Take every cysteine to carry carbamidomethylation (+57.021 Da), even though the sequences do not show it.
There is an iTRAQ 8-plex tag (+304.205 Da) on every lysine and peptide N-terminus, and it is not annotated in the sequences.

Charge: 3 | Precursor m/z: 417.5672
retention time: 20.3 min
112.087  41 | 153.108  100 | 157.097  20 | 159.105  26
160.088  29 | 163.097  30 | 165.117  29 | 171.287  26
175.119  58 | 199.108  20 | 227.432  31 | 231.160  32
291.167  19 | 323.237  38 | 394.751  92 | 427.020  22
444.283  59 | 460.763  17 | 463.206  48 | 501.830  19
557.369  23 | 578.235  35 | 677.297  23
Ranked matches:
* RLVDCQR, probability 99%
Formula: C44[13C]7H91N18[15N]O15S; Monoisotopic mass: 1249.6868 Da; Precursor error: -5.6 ppm; Intensity explained: 42%; Bond coverage: 5 of 6; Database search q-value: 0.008; Residues whose order the peaks leave open: C5-Q6
Annotated peaks:
112.087  41 "imm(R-NH3)" | 153.108  100 "unknown" | 157.097  20 "unknown" | 159.105  26 "unknown"
160.088  29 "unknown" | 163.097  30 "unknown" | 165.117  29 "unknown" | 171.287  26 "unknown"
175.119  58 "y1+" | 199.108  20 "unknown" | 227.432  31 "unknown" | 231.160  32 "b1++"
291.167  19 "unknown" | 323.237  38 "unknown" | 394.751  92 "b4++" | 427.020  22 "unknown"
444.283  59 "unknown" | 460.763  17 "unknown" | 463.206  48 "y3+" | 501.830  19 "unknown"
557.369  23 "b2-NH3+" | 578.235  35 "y4+" | 677.297  23 "y5+"

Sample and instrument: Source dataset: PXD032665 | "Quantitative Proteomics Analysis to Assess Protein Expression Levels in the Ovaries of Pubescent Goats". This sample is of Capra hircus origin. Experimental condition: strain: Anhui white goat; material: ovary; itraq mix: prepubertal and pubertal ovaries. Protein cleavage by trypsin. Spectra were acquired on Q Exactive HF.